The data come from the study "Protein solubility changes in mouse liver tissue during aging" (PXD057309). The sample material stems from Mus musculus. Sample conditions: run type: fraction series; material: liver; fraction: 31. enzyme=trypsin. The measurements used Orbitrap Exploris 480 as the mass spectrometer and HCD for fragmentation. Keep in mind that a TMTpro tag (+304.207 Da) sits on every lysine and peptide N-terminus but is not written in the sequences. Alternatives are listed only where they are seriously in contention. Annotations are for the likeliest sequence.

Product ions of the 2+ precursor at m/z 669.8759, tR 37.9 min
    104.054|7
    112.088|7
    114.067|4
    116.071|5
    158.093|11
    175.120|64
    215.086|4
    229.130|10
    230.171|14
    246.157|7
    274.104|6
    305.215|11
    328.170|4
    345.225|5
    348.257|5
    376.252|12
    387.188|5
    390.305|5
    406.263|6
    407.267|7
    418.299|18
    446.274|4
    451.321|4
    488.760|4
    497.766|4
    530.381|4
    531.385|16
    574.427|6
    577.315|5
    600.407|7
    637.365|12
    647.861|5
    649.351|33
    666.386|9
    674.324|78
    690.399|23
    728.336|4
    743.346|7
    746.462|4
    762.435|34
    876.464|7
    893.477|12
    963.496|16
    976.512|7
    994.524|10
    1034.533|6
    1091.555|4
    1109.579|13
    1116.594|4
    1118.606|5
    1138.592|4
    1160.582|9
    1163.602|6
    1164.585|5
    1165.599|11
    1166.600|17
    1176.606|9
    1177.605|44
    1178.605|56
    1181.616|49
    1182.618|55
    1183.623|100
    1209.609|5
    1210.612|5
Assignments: 104.05 -> imm. M | 112.09 -> imm. R-NH3 | 158.09 -> y1-NH3 | 175.12 -> y1 | 229.13 -> y2-NH3 | 246.16 -> y2 | 274.10 -> int SGE | 305.22 -> intact tag | 345.23 -> y3 | 348.26 -> a1 | 376.25 -> b1 | 387.19 -> int SGEL | 446.27 -> y4 | 577.32 -> y5 | 649.35 -> b4 | 690.40 -> y6 | 762.44 -> b5 | 876.46 -> y8 | 893.48 -> b6 | 963.50 -> y9 | 976.51 -> b7-H2O | 994.52 -> b7
Possible sequences: {"ASGELMTVAR": "very high"}
Modified residues: only the fixed ones
Calculated mass: 1337.7298 Da
Mass error: +5.6 ppm
Bonds covered: 8 of 9
From protein: Glutamate--cysteine ligase catalytic subunit (Gclc, P97494)
Position in protein: 566-575
Order not shown by the fragments: G3-E4